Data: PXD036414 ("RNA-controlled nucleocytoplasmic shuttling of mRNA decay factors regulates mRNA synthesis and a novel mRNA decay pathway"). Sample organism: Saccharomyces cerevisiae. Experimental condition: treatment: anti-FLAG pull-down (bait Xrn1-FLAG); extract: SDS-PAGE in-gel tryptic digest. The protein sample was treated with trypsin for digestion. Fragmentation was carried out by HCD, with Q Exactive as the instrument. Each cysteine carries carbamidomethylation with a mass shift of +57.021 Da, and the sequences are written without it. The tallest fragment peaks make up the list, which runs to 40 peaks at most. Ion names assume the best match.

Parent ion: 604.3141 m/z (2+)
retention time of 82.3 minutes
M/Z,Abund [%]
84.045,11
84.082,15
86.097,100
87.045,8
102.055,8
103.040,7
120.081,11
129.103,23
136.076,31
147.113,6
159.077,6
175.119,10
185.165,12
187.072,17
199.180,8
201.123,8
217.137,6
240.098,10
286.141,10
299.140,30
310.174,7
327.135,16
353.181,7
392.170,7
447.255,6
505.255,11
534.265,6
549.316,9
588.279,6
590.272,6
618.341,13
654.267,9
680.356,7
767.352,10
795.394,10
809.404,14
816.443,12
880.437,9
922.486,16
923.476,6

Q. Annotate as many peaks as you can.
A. 147.11: y1 +K, 310.17: y2 +Y, 680.36: y5 +QLE, 809.40: y6 +E, 922.49: y7 +L, 187.07: b2 +GE, 286.14: b3 +V, 129.10: y1-H2O, 880.44: b8-H2O, 159.08: a2, 84.05: immonium E-H2O, 84.08: immonium K-NH3, 86.10: immonium L/I, 102.06: immonium E, 136.08: immonium Y

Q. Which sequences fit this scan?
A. GEVLEQLEYK (prob. 0.99)

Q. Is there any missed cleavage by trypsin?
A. None were missed.

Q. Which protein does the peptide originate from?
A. Phosphatidylinositol 4,5-bisphosphate 5-phosphatase INP51 (INP51, P40559), residues 794 to 803.

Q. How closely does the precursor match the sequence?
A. m/z calculated: 604.3139. Resulting error: +0.4 ppm.